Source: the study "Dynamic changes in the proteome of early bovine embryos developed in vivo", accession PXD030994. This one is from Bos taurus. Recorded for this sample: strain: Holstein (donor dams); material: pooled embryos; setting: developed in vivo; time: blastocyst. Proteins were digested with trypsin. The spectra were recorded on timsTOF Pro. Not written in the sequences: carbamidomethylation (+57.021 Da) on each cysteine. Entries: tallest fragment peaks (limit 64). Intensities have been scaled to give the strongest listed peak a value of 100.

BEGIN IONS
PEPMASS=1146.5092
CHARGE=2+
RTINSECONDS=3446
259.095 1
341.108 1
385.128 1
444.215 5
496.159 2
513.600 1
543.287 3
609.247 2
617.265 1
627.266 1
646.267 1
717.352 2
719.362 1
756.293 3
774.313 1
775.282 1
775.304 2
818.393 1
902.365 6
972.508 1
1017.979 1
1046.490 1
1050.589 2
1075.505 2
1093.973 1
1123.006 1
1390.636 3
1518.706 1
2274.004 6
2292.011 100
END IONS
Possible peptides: {"EEGSELEQPFAQETSSVGPDR": "very likely, 90%"}
Formula: C95H146N26O40; Theoretical neutral mass: 2291.0190 Da; Mass error: -6.6 ppm; Backbone bonds with an ion: 8 of 20; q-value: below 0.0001; Precursor neutral mass: 2291.004 Da; Order not fixed by the main ion series: G3-E7, P9-A11, Q12-E13, G18-R21
Labelled peaks: {"259.095": "b2", "385.128": "b4-H2O", "444.215": "y4", "543.287": "y5", "627.266": "b6-H2O", "717.352": "y7", "756.293": "b7-H2O", "774.313": "b7", "818.393": "y8", "902.365": "b8", "1075.505": "y10", "1390.636": "y13", "1518.706": "y14", "2292.011": "prec"}